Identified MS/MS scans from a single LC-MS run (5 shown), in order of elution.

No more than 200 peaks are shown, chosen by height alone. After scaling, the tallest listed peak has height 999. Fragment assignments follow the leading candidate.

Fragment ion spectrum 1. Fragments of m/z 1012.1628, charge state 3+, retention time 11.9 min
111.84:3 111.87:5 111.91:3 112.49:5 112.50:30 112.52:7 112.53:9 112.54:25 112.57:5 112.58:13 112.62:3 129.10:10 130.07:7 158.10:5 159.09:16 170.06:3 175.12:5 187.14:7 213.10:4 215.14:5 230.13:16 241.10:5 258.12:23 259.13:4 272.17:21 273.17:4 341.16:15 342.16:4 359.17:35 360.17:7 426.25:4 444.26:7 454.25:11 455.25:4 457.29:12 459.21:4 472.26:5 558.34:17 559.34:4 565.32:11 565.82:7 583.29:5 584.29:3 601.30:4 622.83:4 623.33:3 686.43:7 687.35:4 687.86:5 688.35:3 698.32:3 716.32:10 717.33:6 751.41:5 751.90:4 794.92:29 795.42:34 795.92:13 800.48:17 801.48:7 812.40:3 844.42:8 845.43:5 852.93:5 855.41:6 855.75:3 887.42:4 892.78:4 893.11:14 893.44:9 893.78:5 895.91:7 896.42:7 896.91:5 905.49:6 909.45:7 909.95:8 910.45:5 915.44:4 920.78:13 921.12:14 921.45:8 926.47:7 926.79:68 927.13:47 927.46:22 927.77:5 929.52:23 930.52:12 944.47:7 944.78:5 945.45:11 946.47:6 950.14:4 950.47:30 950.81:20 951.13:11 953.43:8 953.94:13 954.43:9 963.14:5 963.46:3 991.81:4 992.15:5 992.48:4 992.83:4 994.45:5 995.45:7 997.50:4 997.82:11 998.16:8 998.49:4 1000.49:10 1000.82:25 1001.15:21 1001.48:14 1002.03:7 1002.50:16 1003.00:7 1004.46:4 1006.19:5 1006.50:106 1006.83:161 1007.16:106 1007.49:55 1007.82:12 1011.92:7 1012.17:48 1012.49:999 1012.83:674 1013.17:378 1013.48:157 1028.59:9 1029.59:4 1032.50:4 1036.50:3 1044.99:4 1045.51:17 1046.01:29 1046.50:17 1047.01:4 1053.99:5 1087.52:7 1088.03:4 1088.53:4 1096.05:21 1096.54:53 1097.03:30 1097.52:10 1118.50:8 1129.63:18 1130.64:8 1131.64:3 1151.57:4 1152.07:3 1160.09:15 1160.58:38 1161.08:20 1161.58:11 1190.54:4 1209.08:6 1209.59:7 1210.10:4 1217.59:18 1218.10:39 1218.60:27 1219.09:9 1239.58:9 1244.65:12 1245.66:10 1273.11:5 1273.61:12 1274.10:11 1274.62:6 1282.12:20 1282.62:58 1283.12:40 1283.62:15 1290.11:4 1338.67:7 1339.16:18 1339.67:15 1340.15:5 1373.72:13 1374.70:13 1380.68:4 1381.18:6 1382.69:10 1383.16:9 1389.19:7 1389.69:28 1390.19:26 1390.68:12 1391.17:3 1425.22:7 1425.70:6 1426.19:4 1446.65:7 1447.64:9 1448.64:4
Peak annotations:
y1 +R 175.12
y2 +P 272.17
y4 +GK 457.29
y5 +T 558.34
y6 +K 686.43
y7 +N 800.48
y8 +E 929.52
y9 +V 1028.59
y10 +T 1129.63
y10^2+ 565.32
y11 +D 1244.65
y11^2+ 622.83
y12 +E 1373.72
y12^2+ 687.35
y13^2+ +K 751.41
y14^2+ +S 794.92
y16^2+ +ND 909.45
y19^2+ +SGQ 1045.51
y20^2+ +T 1096.05
y21^2+ +K 1160.09
y23^2+ +ED 1282.12
y24^2+ +I 1338.67
y24^3+ 892.78
y25^2+ +T 1389.19
y26^3+ +A 950.14
b2 +WA 258.12
b3 +T 359.17
b4 +I 472.26
b5 +E 601.30
b6 +D 716.32
b7 +K 844.42
b8 +T 945.45
b9 +S 1032.50
b11 +GQ 1217.59
b13 +ND 1446.65
b16^2+ +SKE 895.91
b17^2+ +D 953.43
y19-18^2+ 1036.50
y20-17^2+ 1087.52
y21-17^2+ 1151.57
y22-17^2+ 1209.08
y23-18^2+ 1273.11
y23-17^2+ 1273.61
y25-17^2+ 1380.68
b3-18 341.16
b4-18 454.25
b5-18 583.29
b6-18 698.32
b16-17^2+ 887.42
b18-17^2+ 995.45
b19-17^2+ 1044.99
a2 230.13
a4 444.26
parent-17^3+ 1006.50
internal TI-28 187.14
internal TI 215.14
internal TIED 459.21
imm W 159.09
b2 13C 259.13
y2 13C 273.17
b3 13C 360.17
b4-18 13C 455.25
y5 13C 559.34
y10^2+ 13C 565.82
b5-18 13C 584.29
y11^2+ 13C 623.33
y12^2+ 13C 687.86
b6 13C 717.33
y14^2+ 13C 795.42
y14^2+ 13C2 795.92
y7 13C 801.48
b16^2+ 13C 896.42
y16^2+ 13C 909.95
y16^2+ 13C2 910.45
y8 13C 930.52
b17^2+ 13C 953.94
parent-17^3+ 13C 1006.83
parent-17^3+ 13C2 1007.16
parent-17^3+ 13C3 1007.49
y9 13C 1029.59
y19^2+ 13C 1046.01
y20-17^2+ 13C 1088.03
y20-17^2+ 13C2 1088.53
y10 13C 1130.64
y10 13C2 1131.64
y21-17^2+ 13C 1152.07
y11 13C 1245.66
y23-17^2+ 13C 1274.10
y23^2+ 13C 1282.62
y23^2+ 13C2 1283.12
y23^2+ 13C3 1283.62
y24^2+ 13C 1339.16
y24^2+ 13C2 1339.67
y25-17^2+ 13C 1381.18
Potential peptides:
  WATIEDKTSGQNDSKEDTVENKTGKPR - 99%
Chemical formula: C126H204N38O49; Theoretical neutral mass: 3033.4639 Da; Protein's organism: Akkermansia muciniphila; Measured neutral mass: 3033.467 Da

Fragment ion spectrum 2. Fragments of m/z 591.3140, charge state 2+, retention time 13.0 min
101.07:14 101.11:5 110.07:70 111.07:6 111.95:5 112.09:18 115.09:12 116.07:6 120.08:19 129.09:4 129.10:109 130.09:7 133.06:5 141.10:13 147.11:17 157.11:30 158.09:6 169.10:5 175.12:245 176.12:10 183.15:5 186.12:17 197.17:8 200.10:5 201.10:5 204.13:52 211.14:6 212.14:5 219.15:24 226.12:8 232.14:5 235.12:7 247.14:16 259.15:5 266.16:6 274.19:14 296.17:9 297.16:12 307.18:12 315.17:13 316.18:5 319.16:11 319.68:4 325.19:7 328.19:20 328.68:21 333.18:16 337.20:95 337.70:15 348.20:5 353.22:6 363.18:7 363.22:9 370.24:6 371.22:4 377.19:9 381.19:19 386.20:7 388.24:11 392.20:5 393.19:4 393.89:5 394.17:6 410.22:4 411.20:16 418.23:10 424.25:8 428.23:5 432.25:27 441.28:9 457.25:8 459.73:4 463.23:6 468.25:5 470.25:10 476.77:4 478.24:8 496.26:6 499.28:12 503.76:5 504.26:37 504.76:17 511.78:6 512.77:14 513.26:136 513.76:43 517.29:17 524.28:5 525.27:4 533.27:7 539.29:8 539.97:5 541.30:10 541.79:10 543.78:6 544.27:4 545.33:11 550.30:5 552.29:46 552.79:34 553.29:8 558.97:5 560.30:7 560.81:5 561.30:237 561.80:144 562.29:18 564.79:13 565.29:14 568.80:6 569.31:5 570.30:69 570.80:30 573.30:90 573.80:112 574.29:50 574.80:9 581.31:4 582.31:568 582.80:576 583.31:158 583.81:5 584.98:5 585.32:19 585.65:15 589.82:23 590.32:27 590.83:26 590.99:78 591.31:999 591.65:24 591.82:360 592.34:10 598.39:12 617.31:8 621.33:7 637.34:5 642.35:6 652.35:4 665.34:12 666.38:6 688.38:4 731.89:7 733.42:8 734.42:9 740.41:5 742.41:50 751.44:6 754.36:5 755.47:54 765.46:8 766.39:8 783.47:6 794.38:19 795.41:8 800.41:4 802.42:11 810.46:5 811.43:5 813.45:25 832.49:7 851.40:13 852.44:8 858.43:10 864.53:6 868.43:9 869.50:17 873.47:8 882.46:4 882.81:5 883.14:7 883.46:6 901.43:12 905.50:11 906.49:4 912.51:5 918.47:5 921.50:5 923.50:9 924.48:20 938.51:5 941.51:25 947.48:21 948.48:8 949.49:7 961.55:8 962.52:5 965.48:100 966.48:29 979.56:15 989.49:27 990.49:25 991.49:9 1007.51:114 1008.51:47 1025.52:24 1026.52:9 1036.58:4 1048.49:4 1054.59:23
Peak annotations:
y1 +R 175.12
y3 +GR 388.24
y4 +E 517.29
y4^2+ 259.15
y5^2+ +R 337.20
y7^2+ +FD 468.25
b2 +VF 247.14
b5 +FDR 665.34
b5^2+ 333.18
b6 +E 794.38
b7 +G 851.40
b8 +R 1007.51
b8^2+ 504.26
y1-18 157.11
y1-17 158.09
y3-17 371.22
y5-18^2+ 328.19
y5-17^2+ 328.68
y6-17^2+ 386.20
y7-17^2+ 459.73
b8-18 989.49
a2 219.15
a5 637.34
a6 766.39
parent-18^2+ 582.31
parent-17^2+ 582.80
parent^2+ 591.31
imm R-17 112.09
imm F 120.08
y1 13C 176.12
y5^2+ 13C 337.70
b8^2+ 13C 504.76
parent-17^2+ 13C 583.31
b8-18 13C 990.49
b8-18 13C2 991.49
b8 13C 1008.51
Potential peptides:
  VFFDREGRR - 95%
Chemical formula: C52H80N18O14; Theoretical neutral mass: 1180.6101 Da; Protein's organism: Akkermansia muciniphila; Measured neutral mass: 1180.613 Da
Probably co-isolated: KIQAPQVVDGK, 2+, precursor 591.85. Ions: y1 147.11, y2 204.13, b3 370.24, y4 418.23, b4 441.28, y7 742.41, b7 765.46, y8 813.45, b8 864.53, y9 941.51, b9 979.56, b10 1036.58, y10 1054.59

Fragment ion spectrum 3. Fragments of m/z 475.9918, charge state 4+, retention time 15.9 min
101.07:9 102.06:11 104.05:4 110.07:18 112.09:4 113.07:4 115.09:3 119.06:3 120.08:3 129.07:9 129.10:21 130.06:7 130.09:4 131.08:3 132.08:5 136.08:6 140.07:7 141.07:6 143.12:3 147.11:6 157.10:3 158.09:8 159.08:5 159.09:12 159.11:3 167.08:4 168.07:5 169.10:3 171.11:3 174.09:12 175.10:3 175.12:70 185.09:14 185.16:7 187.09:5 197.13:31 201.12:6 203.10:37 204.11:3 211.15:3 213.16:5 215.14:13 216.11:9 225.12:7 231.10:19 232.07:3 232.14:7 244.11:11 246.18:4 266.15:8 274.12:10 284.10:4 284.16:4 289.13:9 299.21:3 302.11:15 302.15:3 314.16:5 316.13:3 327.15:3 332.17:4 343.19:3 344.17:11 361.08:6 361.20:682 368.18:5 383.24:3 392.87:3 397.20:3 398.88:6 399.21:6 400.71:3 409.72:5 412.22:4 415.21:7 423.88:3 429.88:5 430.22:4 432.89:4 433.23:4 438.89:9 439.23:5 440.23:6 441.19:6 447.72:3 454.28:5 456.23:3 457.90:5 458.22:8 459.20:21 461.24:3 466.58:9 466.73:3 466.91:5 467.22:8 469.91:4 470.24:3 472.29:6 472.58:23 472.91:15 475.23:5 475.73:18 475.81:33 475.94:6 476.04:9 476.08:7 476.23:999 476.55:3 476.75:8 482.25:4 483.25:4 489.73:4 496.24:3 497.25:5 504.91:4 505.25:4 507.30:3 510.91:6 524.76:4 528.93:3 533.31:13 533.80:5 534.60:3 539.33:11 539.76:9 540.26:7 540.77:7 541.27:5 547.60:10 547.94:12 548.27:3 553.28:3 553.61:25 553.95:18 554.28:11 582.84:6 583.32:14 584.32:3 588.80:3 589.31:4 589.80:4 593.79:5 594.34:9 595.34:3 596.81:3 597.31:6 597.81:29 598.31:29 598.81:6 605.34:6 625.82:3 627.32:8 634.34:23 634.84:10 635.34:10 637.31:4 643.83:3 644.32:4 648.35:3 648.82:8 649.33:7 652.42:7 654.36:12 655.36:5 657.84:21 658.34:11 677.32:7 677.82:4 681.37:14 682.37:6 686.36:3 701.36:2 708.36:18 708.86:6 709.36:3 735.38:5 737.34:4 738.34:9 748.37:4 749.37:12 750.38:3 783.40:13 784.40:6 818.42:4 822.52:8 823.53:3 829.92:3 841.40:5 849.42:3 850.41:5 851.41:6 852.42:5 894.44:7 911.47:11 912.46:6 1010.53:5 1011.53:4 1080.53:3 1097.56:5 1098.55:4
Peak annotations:
y1 +K 147.11
y4 +GFR 507.30
y5 +S 594.34
y6 +S 681.37
y7 +H 818.42
y7^2+ 409.72
y11^2+ 657.84
y11^3+ 438.89
y12^2+ +T 708.36
y12^3+ 472.58
y13^3+ +W 534.60
y14^2+ +G 829.92
y14^3+ 553.61
y1-18 129.10
y1-17 130.09
y7-18^2+ 400.71
b2-18 225.12
a1 102.06
a2 215.14
imm Q 101.07
imm H 110.07
imm R-17 112.09
imm F 120.08
imm W 159.09
y11^3+ 13C 439.23
y12^3+ 13C 472.91
y14^3+ 13C 553.95
y14^3+ 13C2 554.28
y5 13C 595.34
y11^2+ 13C 658.34
y6 13C 682.37
y12^2+ 13C 708.86
y12^2+ 13C2 709.36
Potential peptides:
  ELGWTPRQDHSSGFRK - 90%
Chemical formula: C83H125N27O25; Theoretical neutral mass: 1899.9340 Da; Protein's organism: Akkermansia muciniphila; Measured neutral mass: 1899.938 Da
Probably co-isolated: TEPSVQEAEAHVK, 3+, precursor 475.57. Ions: b2 231.10, y2 246.18, y3 383.24, y4 454.28, y5 583.32, y7 783.40, y9 1010.53, y10 1097.56

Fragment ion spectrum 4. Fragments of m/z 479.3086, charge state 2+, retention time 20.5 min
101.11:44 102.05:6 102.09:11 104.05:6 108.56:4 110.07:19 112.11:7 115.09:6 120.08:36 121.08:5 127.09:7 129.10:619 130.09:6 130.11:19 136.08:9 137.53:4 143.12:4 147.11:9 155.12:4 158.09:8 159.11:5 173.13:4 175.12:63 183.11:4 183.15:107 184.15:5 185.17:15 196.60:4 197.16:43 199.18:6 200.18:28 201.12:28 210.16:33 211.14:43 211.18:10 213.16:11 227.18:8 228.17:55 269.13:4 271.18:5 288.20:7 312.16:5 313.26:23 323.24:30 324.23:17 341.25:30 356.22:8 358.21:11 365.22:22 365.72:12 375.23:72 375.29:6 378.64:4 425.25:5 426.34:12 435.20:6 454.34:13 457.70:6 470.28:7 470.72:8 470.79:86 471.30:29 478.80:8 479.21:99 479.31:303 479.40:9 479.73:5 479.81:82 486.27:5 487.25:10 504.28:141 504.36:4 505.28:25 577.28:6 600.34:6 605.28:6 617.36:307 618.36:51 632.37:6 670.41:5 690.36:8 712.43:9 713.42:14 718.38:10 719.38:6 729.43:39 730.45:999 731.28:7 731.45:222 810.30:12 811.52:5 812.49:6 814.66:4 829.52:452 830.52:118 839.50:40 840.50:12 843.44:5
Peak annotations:
y1 +R 175.12
y2 +L 288.20
y3 +S 375.23
y4 +E 504.28
y5 +L 617.36
y6 +L 730.45
y6^2+ 365.72
y7 +V 829.52
b2 +KV 228.17
b3 +L 341.25
b4 +L 454.34
b6 +ES 670.41
y1-17 158.09
y2-17 271.18
y3-17 358.21
y4-18 486.27
y4-17 487.25
y5-17 600.34
y6-18 712.43
y6-17 713.42
y7-17 812.49
b2-18 210.16
b2-17 211.14
b3-18 323.24
b3-17 324.23
a1 101.11
a2 200.18
a3 313.26
a4 426.34
parent-17^2+ 470.79
parent^2+ 479.31
internal SL-28 173.13
internal SL-18 183.11
internal VL-28 185.17
internal LL-28 199.18
internal SL 201.12
internal VL 213.16
internal LL 227.18
internal LLE 356.22
imm E 102.05
parent-17^2+ 13C 471.30
parent^2+ 13C 479.81
y4 13C 505.28
y5 13C 618.36
y6 13C 731.45
y7 13C 830.52
Potential peptides:
  KVLLESLR - 99%
Chemical formula: C43H80N12O12; Theoretical neutral mass: 956.6019 Da; Protein's organism: Akkermansia muciniphila; Measured neutral mass: 956.603 Da

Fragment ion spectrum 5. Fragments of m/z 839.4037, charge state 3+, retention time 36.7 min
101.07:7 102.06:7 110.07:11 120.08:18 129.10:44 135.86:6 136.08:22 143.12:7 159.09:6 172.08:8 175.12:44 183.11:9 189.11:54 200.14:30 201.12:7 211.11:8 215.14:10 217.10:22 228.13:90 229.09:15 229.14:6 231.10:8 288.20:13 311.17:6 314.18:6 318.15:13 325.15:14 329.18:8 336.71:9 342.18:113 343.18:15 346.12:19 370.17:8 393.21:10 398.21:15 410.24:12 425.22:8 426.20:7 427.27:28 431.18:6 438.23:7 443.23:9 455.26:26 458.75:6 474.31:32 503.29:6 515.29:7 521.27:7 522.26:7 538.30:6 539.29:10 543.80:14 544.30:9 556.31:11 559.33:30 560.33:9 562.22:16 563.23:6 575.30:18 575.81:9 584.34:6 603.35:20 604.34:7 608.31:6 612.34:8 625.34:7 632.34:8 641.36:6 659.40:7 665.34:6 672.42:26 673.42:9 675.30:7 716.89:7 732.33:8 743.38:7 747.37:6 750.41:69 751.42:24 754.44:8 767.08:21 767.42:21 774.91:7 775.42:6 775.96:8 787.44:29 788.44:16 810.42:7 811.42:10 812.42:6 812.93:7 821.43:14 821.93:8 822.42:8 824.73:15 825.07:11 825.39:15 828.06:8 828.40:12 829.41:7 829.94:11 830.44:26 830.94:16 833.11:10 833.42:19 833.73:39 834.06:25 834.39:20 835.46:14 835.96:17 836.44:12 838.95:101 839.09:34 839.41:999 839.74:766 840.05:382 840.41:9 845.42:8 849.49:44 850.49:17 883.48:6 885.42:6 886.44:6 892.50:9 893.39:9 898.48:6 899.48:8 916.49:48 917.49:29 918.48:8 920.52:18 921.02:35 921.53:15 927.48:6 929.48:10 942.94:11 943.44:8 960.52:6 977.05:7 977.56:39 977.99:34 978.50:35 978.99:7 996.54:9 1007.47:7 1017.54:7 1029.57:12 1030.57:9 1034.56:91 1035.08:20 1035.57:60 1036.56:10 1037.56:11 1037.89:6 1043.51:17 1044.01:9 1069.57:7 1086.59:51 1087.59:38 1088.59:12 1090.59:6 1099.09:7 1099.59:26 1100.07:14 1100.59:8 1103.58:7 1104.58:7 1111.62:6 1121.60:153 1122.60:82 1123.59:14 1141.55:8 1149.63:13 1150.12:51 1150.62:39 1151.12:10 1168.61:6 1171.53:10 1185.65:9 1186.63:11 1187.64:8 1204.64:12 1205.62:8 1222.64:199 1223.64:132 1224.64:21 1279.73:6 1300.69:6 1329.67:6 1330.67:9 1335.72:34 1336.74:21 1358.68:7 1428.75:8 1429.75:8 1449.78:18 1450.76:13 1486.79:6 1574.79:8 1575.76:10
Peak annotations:
y1 +R 175.12
y5 503.29
y6 +E 632.34
y7 +D 747.37
y10^2+ +FVR 575.30
y16^2+ 929.48
y17^2+ +P 977.99
y18^2+ +M 1043.51
b4 431.18
b5 +M 562.22
b8 +PAY 893.39
b15^2+ 885.42
b16^2+ +D 942.94
b17^2+ +E 1007.47
b21^2+ 1171.53
y8-17 886.44
y8-18^2+ 443.23
y12-17 1358.68
b12-18^2+ 675.30
parent-17^3+ 833.73
imm E 102.06
imm F 120.08
imm Y 136.08
y10^2+ 13C 575.81
b16^2+ 13C 943.44
y18^2+ 13C 1044.01
Potential peptides:
  NGCRMPAYFTPEFVRDEIASGR - 90%
Chemical formula: C109H166N32O33S2; Theoretical neutral mass: 2515.1736 Da; Protein's organism: Akkermansia muciniphila; Measured neutral mass: 2515.189 Da
Probably co-isolated: CITEDLGIKLENVGIEDLGQAKR, 3+, precursor 838.79. Ions: b2 217.10, b3 318.15, y5 559.33, y6 672.42, y7 787.44, y8 916.49, y9 1029.57, b10 1086.59, y11 1185.65, b12 1329.67, b13 1428.75

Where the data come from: Sample organism: Akkermansia muciniphila ATCC BAA-835. The protease used was trypsin. Measured on Orbitrap Exploris 480 (HCD).